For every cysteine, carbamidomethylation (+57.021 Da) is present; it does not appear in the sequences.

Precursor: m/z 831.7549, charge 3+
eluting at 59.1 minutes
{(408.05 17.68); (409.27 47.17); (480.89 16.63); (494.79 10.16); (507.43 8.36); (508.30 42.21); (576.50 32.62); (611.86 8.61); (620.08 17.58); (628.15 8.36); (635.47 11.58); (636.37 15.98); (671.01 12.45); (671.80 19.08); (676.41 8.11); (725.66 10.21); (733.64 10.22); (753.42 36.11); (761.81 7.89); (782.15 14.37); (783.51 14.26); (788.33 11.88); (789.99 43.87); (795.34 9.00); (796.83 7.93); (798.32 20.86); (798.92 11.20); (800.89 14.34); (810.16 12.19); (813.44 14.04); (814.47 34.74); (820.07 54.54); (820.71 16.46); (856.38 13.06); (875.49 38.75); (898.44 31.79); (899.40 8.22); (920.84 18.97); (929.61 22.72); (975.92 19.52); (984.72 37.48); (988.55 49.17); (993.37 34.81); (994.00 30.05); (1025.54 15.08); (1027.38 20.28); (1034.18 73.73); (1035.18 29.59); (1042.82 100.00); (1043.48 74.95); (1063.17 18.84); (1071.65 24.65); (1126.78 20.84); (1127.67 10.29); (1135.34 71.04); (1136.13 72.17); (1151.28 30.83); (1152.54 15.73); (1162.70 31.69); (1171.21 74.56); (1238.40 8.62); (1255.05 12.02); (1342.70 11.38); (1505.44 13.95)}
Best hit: TSR[Label:13C(6)]PENAIIYSNNEDFQVGQAK[Label:13C(6)] (confidence 99%)
Theoretical neutral mass: 2492.2334 Da | Error: +3.8 ppm | Intensity explained: 52% | Bond coverage: 13 of 21 | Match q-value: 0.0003 | Taxon: Mus musculus | Measured neutral mass: 2492.243 Da
Matched peaks:
- 409.27: y4
- 494.79: b9^2+
- 508.30: y5
- 576.50: b10^2+
- 628.15: y11^2+
- 636.37: y6
- 671.80: y12^2+
- 753.42: y13^2+
- 783.51: y7
- 798.32: b14^2+ or y21^3+
- 800.89: y14-18^2+
- 810.16: y14^2+
- 856.38: b15^2+
- 875.49: b8
- 898.44: y8
- 899.40: y8 isotope
- 929.61: b16^2+
- 988.55: b9
- 993.37: b17^2+
- 1027.38: y9
- 1034.18: b18-18^2+
- 1042.82: b18^2+
- 1071.65: b19^2+
- 1126.78: b20-18^2+
- 1135.34: b20^2+
- 1171.21: b21^2+
- 1342.70: y12

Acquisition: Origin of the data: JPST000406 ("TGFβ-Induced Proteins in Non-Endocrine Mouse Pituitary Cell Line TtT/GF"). The sample is from Mus musculus. Experimental condition: strain: TtT/GF; material: cultured cells; silac mix: vehicle (light) and SB431542 TGFβ receptor I inhibitor (heavy); fraction: fraction 5. Proteins were digested with trypsin. Spectra were acquired on LTQ Orbitrap. MS2 resolution: low (0.5 m/z tolerance).